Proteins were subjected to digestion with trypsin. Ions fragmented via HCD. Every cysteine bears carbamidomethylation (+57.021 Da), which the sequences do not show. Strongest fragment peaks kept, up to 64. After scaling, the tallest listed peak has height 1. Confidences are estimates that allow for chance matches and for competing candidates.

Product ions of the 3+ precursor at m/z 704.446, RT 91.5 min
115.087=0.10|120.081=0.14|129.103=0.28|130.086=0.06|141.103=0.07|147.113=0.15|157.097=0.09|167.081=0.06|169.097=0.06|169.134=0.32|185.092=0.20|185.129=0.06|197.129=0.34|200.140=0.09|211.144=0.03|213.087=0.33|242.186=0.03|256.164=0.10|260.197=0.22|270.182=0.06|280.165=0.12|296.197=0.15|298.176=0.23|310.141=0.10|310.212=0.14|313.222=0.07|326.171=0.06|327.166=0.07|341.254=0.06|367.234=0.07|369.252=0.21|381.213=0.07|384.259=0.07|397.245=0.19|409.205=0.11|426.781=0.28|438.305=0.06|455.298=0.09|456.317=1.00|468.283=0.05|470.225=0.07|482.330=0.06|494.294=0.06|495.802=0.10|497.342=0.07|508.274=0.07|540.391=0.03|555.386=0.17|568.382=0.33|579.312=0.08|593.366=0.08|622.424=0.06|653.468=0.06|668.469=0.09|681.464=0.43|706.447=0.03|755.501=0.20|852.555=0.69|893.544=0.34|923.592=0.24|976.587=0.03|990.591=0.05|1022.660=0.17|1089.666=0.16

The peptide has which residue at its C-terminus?
K = lysine.

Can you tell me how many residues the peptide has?
Number of residues: 21.

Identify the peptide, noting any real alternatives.
AKLAAIIPDPVVAPSIVPVLK (99%)

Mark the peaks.
129.103	y(1)-H2O
130.086	y(1)-NH3
141.103	int(AP-CO)
147.113	y(1)
157.097	int(PS-CO)
167.081	int(PS-H2O)
169.097	int(AP)
169.134	int(PV-CO)
185.092	int(PS)
185.129	int(LA)
197.129	int(PV)
200.140	b(2)
211.144	int(IP)
213.087	int(PD)
242.186	y(2)-H2O
256.164	int(LAA)
260.197	y(2)
270.182	int(VVA)
280.165	int(PSI-H2O)
296.197	b(3)-NH3
298.176	int(PSI)
310.141	int(PDP)
310.212	int(IVP)
313.222	b(3)
326.171	int(IPD)
341.254	y(3)-H2O
367.234	b(4)-NH3
369.252	y(7)-H2O++
384.259	b(4)
397.245	int(PSIV)
409.205	int(PDPV)
426.781	y(8)++
438.305	y(4)-H2O
455.298	b(5)
456.317	y(4)
494.294	int(PSIVP)
495.802	b(10)++
508.274	int(PDPVV)
555.386	y(5)
568.382	b(6)
579.312	int(PDPVVA)
593.366	int(PSIVPV)
653.468	a(7)
668.469	y(6)
681.464	b(7)
755.501	y(7)
852.555	y(8)
893.544	b(9)
923.592	y(9)
990.591	b(10)
1022.660	y(10)
1089.666	b(11)

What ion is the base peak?
The signal at m/z 456.317 is annotated y(4): the last 4 residues (PVLK), charge 1+.

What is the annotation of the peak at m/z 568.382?
m/z 568.382 is due to b(6), that is, the first 6 residues (AKLAAI), charge 1+.